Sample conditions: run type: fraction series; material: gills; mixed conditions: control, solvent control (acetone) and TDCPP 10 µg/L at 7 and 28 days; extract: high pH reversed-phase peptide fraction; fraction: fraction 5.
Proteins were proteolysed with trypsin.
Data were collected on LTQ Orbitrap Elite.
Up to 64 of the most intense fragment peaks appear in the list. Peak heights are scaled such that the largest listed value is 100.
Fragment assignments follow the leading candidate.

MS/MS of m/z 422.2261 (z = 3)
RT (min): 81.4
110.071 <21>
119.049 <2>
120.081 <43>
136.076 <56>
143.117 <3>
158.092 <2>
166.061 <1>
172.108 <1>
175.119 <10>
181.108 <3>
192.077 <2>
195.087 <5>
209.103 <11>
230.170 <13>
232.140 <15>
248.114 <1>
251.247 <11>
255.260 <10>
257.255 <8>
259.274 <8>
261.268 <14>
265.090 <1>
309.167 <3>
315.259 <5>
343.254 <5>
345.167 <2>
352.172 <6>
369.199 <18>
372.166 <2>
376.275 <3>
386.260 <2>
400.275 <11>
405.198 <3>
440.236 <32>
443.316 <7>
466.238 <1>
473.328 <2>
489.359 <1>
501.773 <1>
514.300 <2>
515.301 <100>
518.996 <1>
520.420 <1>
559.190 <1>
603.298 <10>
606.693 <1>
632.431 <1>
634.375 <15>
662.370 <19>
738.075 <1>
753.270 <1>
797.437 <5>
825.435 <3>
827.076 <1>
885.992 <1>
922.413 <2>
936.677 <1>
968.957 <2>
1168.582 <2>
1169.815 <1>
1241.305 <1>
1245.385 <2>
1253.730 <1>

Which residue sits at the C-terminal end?
The residue is arginine (R).

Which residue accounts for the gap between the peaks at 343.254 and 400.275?
The spacing of 57.021 matches glycine (G), whose residue mass is 57.021.

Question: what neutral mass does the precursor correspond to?
By the relation M = (m/z − 1.00728) × 3, M is 1263.656 Da.

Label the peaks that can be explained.
175.119 y1; 232.140 y2; 369.199 y3; 440.236 y4; 603.298 y5; 922.413 y8; 343.254 b1; 400.275 b2; 515.301 b3; 662.370 b4; 825.435 b5; 158.092 y1-NH3; 352.172 y3-NH3; 315.259 a1; 634.375 a4; 797.437 a5; 181.108 AH-CO internal; 195.087 HG internal; 209.103 AH internal; 372.166 YAH internal; 110.071 immonium H; 120.081 immonium F; 136.076 immonium Y; 230.170 intact tag

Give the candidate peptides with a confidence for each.
[TMT6plex]-IGDFYAHGR (very strong, 99%)

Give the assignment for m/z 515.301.
Peak m/z 515.301 -> b3: the first 3 residues (IGD), charge 1+.

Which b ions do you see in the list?
b1, b2, b3, b4 and b5.

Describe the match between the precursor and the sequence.
The mass error is +0.1 ppm, as the calculated m/z is 422.2260.